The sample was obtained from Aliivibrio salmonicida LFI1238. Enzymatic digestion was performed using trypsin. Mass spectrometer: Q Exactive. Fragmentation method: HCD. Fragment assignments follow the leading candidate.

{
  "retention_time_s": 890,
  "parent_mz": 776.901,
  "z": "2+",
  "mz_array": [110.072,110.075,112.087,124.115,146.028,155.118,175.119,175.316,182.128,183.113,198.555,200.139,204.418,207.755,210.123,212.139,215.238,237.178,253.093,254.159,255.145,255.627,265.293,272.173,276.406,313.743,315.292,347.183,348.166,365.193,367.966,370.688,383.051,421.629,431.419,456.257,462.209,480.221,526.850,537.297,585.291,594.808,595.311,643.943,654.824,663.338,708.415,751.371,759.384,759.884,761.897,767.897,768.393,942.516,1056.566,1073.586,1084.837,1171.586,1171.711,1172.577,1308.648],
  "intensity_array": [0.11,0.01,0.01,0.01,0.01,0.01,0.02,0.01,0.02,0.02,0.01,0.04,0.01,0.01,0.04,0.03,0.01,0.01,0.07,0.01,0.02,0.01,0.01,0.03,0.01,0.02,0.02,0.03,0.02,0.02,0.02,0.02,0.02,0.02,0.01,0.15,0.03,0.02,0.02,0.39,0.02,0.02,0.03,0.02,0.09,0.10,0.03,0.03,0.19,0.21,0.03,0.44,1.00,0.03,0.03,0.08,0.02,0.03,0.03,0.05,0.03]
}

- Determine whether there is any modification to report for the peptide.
  No modifications to list.

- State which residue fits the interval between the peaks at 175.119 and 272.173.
  A gap of 97.054 fits proline (P), residue mass 97.053.

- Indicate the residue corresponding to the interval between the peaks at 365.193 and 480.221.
  The gap equals 115.028 and corresponds to aspartate (D), which has a residue mass of 115.027.

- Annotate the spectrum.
  175.119 -> y1 +R, 272.173 -> y2 +P, 456.257 -> y4 +PS, 1073.586 -> y9, 537.297 -> y9^2+, 594.808 -> y10^2+ +D, 663.338 -> y11^2+ +H, 365.193 -> b3 +QVH, 480.221 -> b4 +D, 254.159 -> y2-18, 255.145 -> y2-17, 708.415 -> y6-17, 942.516 -> y8-17, 1056.566 -> y9-17, 1171.586 -> y10-17, 1308.648 -> y11-17, 654.824 -> y11-17^2+, 210.123 -> b2-18, 347.183 -> b3-18, 348.166 -> b3-17, 462.209 -> b4-18, 200.139 -> a2, 767.897 -> p-18^2+, 768.393 -> p-17^2+, 253.093 -> HD internal, 110.072 -> Imm-H, 112.087 -> Imm-R-17, 595.311 -> y10^2+ M+1

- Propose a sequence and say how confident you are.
  1. QVHDNSFLRPSPR (confidence 99%)

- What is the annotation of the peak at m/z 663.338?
  The peak at m/z 663.338 is y11^2+: the last 11 residues (HDNSFLRPSPR), charge 2+.

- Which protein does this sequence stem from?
  Cell shape-determining protein MreB (mreB, B6EM87), residues 97 to 109.

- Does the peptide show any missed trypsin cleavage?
  No site was missed.